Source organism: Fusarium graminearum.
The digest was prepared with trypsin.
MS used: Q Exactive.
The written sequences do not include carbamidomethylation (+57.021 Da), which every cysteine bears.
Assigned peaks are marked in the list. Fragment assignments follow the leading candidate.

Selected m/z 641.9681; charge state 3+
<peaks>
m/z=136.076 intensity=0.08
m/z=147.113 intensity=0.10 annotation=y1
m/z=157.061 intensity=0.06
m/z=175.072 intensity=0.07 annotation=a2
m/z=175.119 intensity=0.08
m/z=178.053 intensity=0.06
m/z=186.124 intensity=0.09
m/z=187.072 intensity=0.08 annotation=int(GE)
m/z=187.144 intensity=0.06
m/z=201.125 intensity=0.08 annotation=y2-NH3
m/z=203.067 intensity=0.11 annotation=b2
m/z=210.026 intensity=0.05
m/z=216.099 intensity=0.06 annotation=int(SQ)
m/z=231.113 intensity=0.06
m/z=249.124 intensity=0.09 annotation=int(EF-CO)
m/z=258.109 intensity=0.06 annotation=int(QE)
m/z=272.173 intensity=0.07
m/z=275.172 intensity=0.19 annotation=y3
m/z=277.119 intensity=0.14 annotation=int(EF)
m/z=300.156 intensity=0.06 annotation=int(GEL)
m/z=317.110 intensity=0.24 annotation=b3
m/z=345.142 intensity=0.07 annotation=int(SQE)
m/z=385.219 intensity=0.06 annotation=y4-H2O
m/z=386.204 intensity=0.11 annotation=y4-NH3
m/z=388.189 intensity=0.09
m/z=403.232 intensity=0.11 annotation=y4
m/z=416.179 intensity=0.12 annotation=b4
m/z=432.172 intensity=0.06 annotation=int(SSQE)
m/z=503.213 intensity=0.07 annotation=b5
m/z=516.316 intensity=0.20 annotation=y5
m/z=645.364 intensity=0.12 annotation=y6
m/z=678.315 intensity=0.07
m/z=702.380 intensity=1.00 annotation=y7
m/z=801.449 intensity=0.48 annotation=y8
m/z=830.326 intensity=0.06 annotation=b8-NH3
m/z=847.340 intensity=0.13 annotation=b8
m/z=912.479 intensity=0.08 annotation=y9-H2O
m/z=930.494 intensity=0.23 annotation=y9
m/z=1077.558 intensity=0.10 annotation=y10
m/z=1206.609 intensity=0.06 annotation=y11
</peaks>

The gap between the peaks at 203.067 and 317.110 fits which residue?
The spacing comes out at 114.043. That corresponds to asparagine (N), residue mass 114.043.

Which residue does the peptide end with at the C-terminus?
That is lysine (K).

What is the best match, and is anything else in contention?
SDNVSSQEFEVGELQGAK (confidence 99%)

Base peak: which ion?
The signal at m/z 702.380 corresponds to y7, namely the last 7 residues (GELQGAK), charge 1+.

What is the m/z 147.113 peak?
m/z: 147.113 | Ion: y1 | Description: the last residue (K), charge 1+

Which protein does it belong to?
Succinate dehydrogenase assembly factor 2, mitochondrial (FUG_LOCUS35159, A0A2H3FTM8, Gibberella zeae), residues 33 to 50.

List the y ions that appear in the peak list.
y1, y3, y4, y5, y6, y7, y8, y9, y10 and y11.